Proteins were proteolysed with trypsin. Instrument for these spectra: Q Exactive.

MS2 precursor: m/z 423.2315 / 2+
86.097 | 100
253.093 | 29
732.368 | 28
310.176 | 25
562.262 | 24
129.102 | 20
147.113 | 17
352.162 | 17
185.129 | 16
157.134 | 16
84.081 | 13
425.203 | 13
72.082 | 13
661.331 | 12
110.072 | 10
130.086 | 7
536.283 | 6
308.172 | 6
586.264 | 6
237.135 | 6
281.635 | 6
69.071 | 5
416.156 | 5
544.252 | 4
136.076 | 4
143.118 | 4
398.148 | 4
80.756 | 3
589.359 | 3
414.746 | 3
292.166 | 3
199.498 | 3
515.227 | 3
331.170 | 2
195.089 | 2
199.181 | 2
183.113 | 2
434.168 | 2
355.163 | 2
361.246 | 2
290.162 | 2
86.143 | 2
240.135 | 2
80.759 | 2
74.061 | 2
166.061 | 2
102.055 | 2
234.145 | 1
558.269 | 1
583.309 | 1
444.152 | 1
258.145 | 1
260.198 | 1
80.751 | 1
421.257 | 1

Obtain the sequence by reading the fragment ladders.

The precursor, m/z 423.2315 with charge state 2+, has neutral mass 844.448 Da.

Reading from the C-terminal end, the y series starts at water plus a proton (19.018):
y1 147.113: +128.095 = K
y2 310.176: +163.063 = Y
y3 425.203: +115.027 = D
y4 562.262: +137.059 = H
y5 661.331: +99.069 = V
y6 732.368: +71.037 = A
Interval from the last y ion to the full peptide (MH+): 113.09 = L/I

b series | from N-terminus | start H+ (1.007):
b2 185.129: +184.122 = a gap (could be A + L/I, in either order)
b4 421.257: +236.128 = a gap (could be H + V, in either order)
b5 536.283: +115.026 = D
MH+ - H2O - last b ion: 291.16 = a gap (could be K + Y, in either order)

Record: peptide IAVHDYK, matched; mass 844.444 Da, calculated. The ladders do not distinguish L from I.

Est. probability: 99%
Marked peaks: 72.082 -> Imm-V | 84.081 -> Imm-K-NH3 | 86.097 -> Imm-L/I | 110.072 -> Imm-H | 129.102 -> y1-H2O | 130.086 -> y1-NH3 | 136.076 -> Imm-Y | 147.113 -> y1 | 157.134 -> a2 | 185.129 -> b2 | 237.135 -> internal VH | 253.093 -> internal HD | 281.635 -> y4++ | 292.166 -> y2-H2O | 308.172 -> internal AVH | 310.176 -> y2 | 331.170 -> y5++ | 352.162 -> internal VHD | 416.156 -> internal HDY | 421.257 -> b4 | 425.203 -> y3 | 515.227 -> internal VHDY | 536.283 -> b5 | 544.252 -> y4-H2O | 562.262 -> y4 | 661.331 -> y5 | 732.368 -> y6